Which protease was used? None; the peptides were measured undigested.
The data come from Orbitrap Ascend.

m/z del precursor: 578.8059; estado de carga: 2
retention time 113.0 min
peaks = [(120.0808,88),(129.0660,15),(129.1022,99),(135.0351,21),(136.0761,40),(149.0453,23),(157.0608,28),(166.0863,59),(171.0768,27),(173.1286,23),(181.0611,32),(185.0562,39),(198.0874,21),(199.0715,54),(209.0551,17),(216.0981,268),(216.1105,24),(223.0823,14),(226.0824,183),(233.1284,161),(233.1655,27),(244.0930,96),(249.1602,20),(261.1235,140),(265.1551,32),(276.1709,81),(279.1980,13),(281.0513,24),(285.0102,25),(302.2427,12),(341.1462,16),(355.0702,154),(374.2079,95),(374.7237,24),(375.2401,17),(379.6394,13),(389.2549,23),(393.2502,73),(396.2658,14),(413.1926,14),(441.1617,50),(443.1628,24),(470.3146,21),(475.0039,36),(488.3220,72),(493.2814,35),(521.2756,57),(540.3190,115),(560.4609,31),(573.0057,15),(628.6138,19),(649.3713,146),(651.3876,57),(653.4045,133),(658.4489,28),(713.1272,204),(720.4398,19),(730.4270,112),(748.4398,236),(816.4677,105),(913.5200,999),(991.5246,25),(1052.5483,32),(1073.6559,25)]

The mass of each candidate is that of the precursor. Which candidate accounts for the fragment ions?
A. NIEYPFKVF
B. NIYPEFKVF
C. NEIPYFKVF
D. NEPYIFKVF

Option D: NEPYIFKVF. Matched b and y ion counts: 5 for A, 5 for B, 7 for C and 10 for D.

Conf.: confident
Peak identities:
- 120.0808: immonium F
- 136.0761: immonium Y
- 166.0863: y1
- 216.0981: a2
- 226.0824: b2-H2O
- 233.1284: internal PY-CO
- 244.0930: b2
- 261.1235: internal PY
- 265.1551: y2
- 276.1709: internal FK
- 341.1462: b3
- 374.2079: internal PYI
- 375.2401: y3-H2O
- 389.2549: internal IFK
- 393.2502: y3
- 488.3220: internal IFKV
- 521.2756: internal PYIF
- 540.3190: y4
- 649.3713: internal PYIFK
- 653.4045: y5
- 748.4398: internal PYIFKV
- 816.4677: y6
- 913.5200: y7
- 991.5246: b8